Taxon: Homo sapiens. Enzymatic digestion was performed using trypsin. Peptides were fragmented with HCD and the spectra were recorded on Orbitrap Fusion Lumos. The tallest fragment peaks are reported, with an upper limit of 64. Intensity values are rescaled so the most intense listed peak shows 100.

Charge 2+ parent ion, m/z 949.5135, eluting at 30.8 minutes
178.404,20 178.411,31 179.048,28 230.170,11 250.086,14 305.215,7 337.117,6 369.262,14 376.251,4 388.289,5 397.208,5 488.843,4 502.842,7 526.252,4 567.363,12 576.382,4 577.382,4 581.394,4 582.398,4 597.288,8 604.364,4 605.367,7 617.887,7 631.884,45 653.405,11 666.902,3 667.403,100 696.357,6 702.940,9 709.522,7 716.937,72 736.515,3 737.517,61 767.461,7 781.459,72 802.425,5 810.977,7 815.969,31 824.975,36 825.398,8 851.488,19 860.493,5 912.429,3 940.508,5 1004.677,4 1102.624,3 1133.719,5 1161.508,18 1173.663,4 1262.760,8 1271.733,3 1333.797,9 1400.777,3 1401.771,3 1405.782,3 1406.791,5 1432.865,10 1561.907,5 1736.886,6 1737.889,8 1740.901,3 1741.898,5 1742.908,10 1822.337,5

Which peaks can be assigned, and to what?
y1 = 179.048 | y2 = 250.086 | tag ion = 305.215 | y3 = 337.117 | int(PGLE) = 397.208 | int(PGLEE) = 526.252 | int(PGLEEA) = 597.288 | b6²⁺ = 631.884 | b7²⁺ = 667.403 | a1 = 709.522 | b8²⁺ = 716.937 | b1 = 737.517 | b9²⁺ = 781.459 | b10-H2O²⁺ = 815.969 | b10²⁺ = 824.975 | b11-H2O²⁺ = 851.488 | b11²⁺ = 860.493 | precursor-H2O²⁺ = 940.508 | b4 = 1004.677 | b5 = 1133.719 | y11 = 1161.508 | b6 = 1262.760 | b7 = 1333.797 | b8 = 1432.865 | b9 = 1561.907

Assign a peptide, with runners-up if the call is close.
* (+304.21)-K(+304.21)PGLEEAVESAC(+57.02), probability 99%

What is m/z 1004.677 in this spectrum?
m/z 1004.677 is labelled b4, which refers to the first 4 residues (KPGL), charge 1+.

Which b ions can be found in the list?
b1, b4, b5, b6, b7, b8, b9, b10 and b11.

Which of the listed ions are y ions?
y1, y2, y3 and y11.